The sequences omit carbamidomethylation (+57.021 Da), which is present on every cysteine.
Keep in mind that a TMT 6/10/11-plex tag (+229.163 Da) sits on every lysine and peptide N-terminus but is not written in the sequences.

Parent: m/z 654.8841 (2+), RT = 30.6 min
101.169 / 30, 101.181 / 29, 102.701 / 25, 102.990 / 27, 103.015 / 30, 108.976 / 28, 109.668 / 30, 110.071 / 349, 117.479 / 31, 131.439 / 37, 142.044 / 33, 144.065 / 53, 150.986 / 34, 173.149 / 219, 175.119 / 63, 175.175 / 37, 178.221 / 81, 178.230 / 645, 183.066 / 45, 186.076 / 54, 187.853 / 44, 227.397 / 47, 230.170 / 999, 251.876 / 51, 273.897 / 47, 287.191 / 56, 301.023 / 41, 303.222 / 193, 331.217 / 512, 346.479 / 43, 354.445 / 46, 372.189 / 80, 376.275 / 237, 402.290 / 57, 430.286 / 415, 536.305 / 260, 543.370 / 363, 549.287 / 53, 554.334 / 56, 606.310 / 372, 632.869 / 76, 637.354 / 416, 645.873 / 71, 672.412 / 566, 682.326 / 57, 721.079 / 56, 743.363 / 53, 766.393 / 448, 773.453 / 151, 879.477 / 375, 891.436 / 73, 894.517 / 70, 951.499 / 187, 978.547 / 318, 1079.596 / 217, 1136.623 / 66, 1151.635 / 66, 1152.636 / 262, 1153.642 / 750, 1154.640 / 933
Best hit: TVIETCK
Certainty: confident
Competing matches: none found
Elemental formula: C51[13C]8H103N11[15N]2O17S
Calculated mass: 1307.7525 Da
Mass error: +0.9 ppm
Matched intensity: 49%
Bonds covered: 6 of 6
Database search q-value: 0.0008
Organism: Rattus norvegicus
Residues the ladder does not order: none
Marked peaks:
230.170 tag ion
303.222 a1
331.217 b1
376.275 y1
402.290 a2
430.286 b2
536.305 y2
543.370 b3
637.354 y3
645.873 parent-18^2+
672.412 b4
766.393 y4
773.453 b5
879.477 y5
978.547 y6

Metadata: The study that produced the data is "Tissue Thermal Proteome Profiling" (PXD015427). Sample organism: Rattus norvegicus. The proteins had been digested by trypsin. Fragment spectra were generated by HCD and measured on Q Exactive.